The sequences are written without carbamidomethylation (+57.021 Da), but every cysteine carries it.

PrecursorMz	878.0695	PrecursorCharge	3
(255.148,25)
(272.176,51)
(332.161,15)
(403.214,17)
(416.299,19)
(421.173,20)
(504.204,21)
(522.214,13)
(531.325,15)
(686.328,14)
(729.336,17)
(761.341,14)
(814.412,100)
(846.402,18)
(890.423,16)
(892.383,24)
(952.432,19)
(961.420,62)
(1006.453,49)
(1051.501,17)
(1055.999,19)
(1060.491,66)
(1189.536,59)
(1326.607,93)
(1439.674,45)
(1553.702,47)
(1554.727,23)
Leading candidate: TGFDTVYASHNLHEVTMYYPMR (confidence 0.99)
Mods: none; Calculated monoisotopic mass: 2631.1886 Da; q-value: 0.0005; Protein match: Sulfatase N-terminal domain-containing protein (DPMN_027439, A0A9D4RDG2); Protein's organism: Dreissena polymorpha; Measured neutral mass: 2631.187 Da; Residues whose order the peaks leave open: T1-D4, Y7-H10, T16-M17, P20-R22
Peak labels:
403.214: y3
729.336: y5
961.420: y7
1060.491: y8
1189.536: y9
1326.607: y10
1439.674: y11
1553.702: y12
1006.453: y16 2+
1055.999: y17 2+
421.173: b4
522.214: b5
952.432: b17 2+
504.204: b5-H2O
1554.727: b14-H2O
332.161: internal VTM

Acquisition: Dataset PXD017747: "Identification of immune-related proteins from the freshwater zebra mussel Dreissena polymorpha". Biological source: Dreissena polymorpha. Digestion protease: trypsin. The mass spectrometer was Q Exactive HF.